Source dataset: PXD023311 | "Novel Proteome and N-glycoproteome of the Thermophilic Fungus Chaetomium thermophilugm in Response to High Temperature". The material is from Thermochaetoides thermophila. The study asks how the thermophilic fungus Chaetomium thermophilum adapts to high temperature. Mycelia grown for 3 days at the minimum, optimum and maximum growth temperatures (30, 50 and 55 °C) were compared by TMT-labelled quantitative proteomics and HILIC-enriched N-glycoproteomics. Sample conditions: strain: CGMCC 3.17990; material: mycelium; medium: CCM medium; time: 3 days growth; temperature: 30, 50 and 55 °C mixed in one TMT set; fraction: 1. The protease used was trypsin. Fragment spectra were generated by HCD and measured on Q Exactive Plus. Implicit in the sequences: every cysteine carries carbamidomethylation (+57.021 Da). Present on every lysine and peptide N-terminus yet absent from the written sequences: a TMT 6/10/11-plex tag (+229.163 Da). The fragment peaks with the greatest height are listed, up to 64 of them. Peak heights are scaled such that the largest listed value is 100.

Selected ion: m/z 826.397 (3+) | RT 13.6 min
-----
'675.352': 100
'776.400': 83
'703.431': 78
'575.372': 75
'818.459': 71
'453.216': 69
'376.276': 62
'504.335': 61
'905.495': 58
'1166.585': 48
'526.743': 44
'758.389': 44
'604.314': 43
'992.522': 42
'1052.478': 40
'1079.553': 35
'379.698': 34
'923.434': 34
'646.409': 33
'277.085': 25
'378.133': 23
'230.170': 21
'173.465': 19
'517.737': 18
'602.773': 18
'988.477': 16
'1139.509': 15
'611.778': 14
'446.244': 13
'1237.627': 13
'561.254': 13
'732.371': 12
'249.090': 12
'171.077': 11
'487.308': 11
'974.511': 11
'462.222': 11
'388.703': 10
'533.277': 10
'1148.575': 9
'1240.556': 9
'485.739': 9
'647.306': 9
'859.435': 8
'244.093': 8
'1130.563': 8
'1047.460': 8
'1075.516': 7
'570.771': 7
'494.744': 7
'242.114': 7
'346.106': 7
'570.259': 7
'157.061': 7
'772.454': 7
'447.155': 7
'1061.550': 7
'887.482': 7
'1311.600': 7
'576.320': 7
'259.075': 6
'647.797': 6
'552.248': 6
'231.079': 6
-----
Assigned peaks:
230.170 → intact tag
231.079 → internal TM(+15.99)-H2O
244.093 → internal N(+0.98)GA
249.090 → internal TM(+15.99)
259.075 → internal M(+15.99)E-H2O
277.085 → internal M(+15.99)E
376.276 → y1
378.133 → internal TM(+15.99)E
446.244 → b2
487.308 → y2-NH3
504.335 → y2
533.277 → b3
575.372 → y3
576.320 → a4
604.314 → b4
646.409 → y4
675.352 → b5
703.431 → y5
758.389 → b6-H2O
776.400 → b6
818.459 → y6
859.435 → b7-CH4SO
887.482 → y7-H2O
905.495 → y7
923.434 → b7
974.511 → y8-H2O
988.477 → b8-CH4SO
992.522 → y8
1052.478 → b8
1061.550 → y9-H2O
1075.516 → b9-CH4SO
1079.553 → y9
1139.509 → b9
1148.575 → y10-H2O
1166.585 → y10
1237.627 → y11
1240.556 → b10
1311.600 → b11
ID: TDSAATM(+15.99)ESTASSSSN(+0.98)GAAQK - very high
Formula: C92[13C]8H167N25[15N]2O43S; Share of listed intensity explained: 76%; From protein: Deoxyuridine 5'-triphosphate nucleotidohydrolase (CTHT_0061030, G0SF72); Residues: 27-47; Taxon: Chaetomium thermophilum; Measured neutral mass: 2476.169 Da